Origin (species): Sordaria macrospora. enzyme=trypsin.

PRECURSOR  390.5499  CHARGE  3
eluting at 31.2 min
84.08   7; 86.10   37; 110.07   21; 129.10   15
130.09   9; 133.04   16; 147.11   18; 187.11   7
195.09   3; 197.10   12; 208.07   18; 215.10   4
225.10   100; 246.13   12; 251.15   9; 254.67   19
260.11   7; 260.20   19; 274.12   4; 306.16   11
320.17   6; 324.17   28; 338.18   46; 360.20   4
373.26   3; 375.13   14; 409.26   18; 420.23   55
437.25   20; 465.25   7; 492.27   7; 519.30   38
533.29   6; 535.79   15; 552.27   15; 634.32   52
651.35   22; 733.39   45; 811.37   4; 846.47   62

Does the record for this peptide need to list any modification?
Yes, the peptide carries carbamidomethylation on C8.

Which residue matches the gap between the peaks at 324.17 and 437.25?
The spacing of 113.08 matches leucine or isoleucine (L/I), whose residue mass is 113.08.

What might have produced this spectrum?
VSHLVDVC(cam)LK [confident]

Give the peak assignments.
- 147.11: y1
- 260.20: y2
- 420.23: y3
- 519.30: y4
- 634.32: y5
- 733.39: y6
- 846.47: y7
- 492.27: y8^2+
- 535.79: y9^2+
- 187.11: b2
- 324.17: b3
- 437.25: b4
- 651.35: b6
- 129.10: y1-H2O
- 130.09: y1-NH3
- 306.16: b3-H2O
- 409.26: a4
- 197.10: int(SH-CO)
- 215.10: int(VD)
- 225.10: int(SH)
- 246.13: int(C(cam)L-CO)
- 251.15: int(HL)
- 260.11: int(VC(cam))
- 274.12: int(C(cam)L)
- 320.17: int(SHL-H2O)
- 338.18: int(SHL)
- 375.13: int(DVC(cam))
- 465.25: int(HLVD)
- 84.08: imm K-NH3
- 86.10: imm L/I
- 110.07: imm H
- 133.04: imm C(cam)

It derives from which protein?
Uncharacterized protein (SMACR_05521, A0A8S8ZW50), residues 239 to 248.

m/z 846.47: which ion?
That's y7 at m/z 846.47, in other words the last 7 residues (LVDVCLK), charge 1+.

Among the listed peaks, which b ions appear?
b2, b3, b4 and b6.

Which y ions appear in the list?
y1, y2, y3, y4, y5, y6, y7, y8 and y9.